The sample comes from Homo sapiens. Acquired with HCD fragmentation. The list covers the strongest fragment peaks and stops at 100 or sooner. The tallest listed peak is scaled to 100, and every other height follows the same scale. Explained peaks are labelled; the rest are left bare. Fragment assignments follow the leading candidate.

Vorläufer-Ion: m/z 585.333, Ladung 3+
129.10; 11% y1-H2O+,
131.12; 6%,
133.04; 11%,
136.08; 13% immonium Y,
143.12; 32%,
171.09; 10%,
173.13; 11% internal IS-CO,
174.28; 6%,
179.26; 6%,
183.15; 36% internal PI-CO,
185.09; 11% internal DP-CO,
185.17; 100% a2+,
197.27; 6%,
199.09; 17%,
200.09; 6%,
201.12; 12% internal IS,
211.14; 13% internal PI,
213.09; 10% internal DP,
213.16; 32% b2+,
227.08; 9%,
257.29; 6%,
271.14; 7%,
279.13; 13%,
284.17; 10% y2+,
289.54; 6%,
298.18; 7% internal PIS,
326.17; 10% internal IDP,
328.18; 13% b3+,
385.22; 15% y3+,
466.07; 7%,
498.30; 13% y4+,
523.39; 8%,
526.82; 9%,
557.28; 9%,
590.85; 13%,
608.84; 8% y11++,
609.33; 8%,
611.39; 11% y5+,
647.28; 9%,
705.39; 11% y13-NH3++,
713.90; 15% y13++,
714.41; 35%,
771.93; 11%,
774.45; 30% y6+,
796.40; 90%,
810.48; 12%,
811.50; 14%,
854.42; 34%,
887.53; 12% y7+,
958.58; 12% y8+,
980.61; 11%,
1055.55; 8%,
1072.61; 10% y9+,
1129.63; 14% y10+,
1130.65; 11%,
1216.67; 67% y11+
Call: VIDPISGNALYILTHK, probability 99%
Modifications: none | Chemical formula: C81H132N20O23 | Theoretical neutral mass: 1752.9774 Da | Bonds covered: 12 of 15 | Source protein: 5'-AMP-activated protein kinase subunit gamma-2 (PRKAG2, Q9UGJ0) | Organism: Homo sapiens | Measured neutral mass: 1752.977 Da